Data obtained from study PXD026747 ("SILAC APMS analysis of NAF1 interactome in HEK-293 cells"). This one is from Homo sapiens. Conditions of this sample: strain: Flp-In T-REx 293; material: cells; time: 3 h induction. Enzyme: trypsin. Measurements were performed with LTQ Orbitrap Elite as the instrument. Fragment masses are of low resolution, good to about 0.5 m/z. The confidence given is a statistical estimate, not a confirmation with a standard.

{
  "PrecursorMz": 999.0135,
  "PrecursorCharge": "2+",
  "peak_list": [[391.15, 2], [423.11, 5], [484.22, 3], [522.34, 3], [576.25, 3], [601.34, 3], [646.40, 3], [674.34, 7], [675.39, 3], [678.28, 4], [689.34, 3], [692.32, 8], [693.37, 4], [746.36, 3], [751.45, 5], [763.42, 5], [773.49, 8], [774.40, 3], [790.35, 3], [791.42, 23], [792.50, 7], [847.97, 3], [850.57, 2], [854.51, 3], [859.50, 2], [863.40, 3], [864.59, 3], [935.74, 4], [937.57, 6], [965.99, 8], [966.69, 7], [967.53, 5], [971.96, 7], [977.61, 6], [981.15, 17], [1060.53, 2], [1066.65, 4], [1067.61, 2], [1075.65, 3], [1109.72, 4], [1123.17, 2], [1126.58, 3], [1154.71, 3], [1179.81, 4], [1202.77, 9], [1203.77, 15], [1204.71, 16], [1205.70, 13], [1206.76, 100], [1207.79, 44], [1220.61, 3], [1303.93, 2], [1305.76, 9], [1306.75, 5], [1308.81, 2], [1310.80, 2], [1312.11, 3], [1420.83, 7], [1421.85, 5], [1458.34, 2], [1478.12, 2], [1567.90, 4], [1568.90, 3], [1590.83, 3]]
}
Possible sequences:
* LGVC[Carbamidomethyl]FDVPTASVTEIQEK[Label:2H(4)], probability 0.99
PTMs: carbamidomethylation on C4 and a SILAC label on K18
Formula: C87H137[2H]4N21O30S
Mass error: -0.0 ppm
Bond coverage: 9 of 17
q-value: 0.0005
Stretches of unproven order: L1-V3, T9-A10, T13-K18
What each peak is: y11 (1206.76), y11 13C (1207.79), b7 (791.42), y12 (1305.76), b6 (692.32), b7-H2O (773.49), y13 (1420.83), b7 13C (792.50), b6-H2O (674.34), y8 (937.57), y12 13C (1306.75), y6 (751.45), y13 13C (1421.85), a7 (763.42), y10 (1109.72), b6 13C (693.37), y14 (1567.90), y15^2 (864.59), b6-H2O 13C (675.39), y14 13C (1568.90), b10 (1060.53), y7 (850.57)